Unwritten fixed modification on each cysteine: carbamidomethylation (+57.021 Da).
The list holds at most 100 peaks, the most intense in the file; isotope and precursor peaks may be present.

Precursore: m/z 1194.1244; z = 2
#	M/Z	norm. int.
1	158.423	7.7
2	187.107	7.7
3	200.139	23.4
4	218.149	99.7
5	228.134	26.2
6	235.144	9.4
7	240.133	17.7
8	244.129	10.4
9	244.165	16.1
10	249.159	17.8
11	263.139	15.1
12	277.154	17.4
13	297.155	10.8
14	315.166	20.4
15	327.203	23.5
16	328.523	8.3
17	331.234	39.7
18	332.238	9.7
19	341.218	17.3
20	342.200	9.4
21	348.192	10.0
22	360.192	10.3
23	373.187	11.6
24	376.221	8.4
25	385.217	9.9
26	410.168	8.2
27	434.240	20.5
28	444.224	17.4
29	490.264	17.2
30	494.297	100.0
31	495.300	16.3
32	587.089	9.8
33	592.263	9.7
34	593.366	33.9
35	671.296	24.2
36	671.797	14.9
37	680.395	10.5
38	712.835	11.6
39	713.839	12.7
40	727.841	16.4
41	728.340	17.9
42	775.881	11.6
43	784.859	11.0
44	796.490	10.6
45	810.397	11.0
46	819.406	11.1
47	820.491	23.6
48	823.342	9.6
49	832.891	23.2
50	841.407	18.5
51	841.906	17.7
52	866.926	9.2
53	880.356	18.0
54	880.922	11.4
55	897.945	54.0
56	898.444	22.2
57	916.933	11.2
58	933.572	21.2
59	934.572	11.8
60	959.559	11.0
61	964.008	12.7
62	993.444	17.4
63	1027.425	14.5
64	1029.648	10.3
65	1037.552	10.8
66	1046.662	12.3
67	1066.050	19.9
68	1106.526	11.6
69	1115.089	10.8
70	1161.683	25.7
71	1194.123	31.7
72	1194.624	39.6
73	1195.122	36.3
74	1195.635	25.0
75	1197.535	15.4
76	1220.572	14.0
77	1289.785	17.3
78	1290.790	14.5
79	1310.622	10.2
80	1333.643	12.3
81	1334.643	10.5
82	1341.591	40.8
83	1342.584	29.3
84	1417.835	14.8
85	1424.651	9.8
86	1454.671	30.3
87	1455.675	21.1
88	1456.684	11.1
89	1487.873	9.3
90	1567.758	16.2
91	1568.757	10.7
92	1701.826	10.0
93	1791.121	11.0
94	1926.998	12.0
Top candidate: ASVGFGGSCFQKDILNLVYIAK
Match confidence: 99%
Alternative assignments: none found
Mods: only the fixed ones; Matched intensity: 71%; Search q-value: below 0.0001; Protein's organism: Flavobacterium johnsoniae; Order taken from the database: A1-S2, V3-G4, F5-C9, A21-K22
Interpreted peaks:
187.107: internal SV
200.139: y2-18
218.149: y2
228.134: internal LN
235.144: internal VY-28
240.133: b3-18
244.129: internal KD
249.159: internal YI-28
263.139: internal VY
277.154: internal YI
297.155: b4-18
315.166: b4
327.203: internal NLV
331.234: y3
332.238: y3 M+1
341.218: internal ILN
342.200: internal DIL
348.192: internal YIA
376.221: internal LVY
444.224: b5-18
490.264: internal NLVY
494.297: y4
495.300: y4 M+1
593.366: y5
671.296: b13(2+)
671.797: b13(2+) M+1
727.841: b14(2+)
728.340: b14(2+) M+1
820.491: y7
823.342: b9
832.891: b16-17(2+)
841.407: b16(2+)
841.906: b16(2+) M+1
897.945: b17(2+)
898.444: b17(2+) M+1
933.572: y8
934.572: y8 M+1
1046.662: y9
1115.089: y20(2+)
1161.683: y10
1194.123: parent(2+)
1194.624: parent(2+) M+1
1195.122: parent(2+) M+2
1289.785: y11
1290.790: y11 M+1
1341.591: b13
1342.584: b13 M+1
1417.835: y12
1454.671: b14
1455.675: b14 M+1
1456.684: b14 M+2
1567.758: b15
1568.757: b15 M+1

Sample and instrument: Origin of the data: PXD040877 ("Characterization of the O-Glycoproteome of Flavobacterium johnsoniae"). Species: Flavobacterium johnsoniae UW101. Experimental condition: strain: UW101; extract: SDS-PAGE gel bands, trypsin digest. The peptides come from proteins digested with trypsin. These spectra were measured on Orbitrap Fusion Lumos.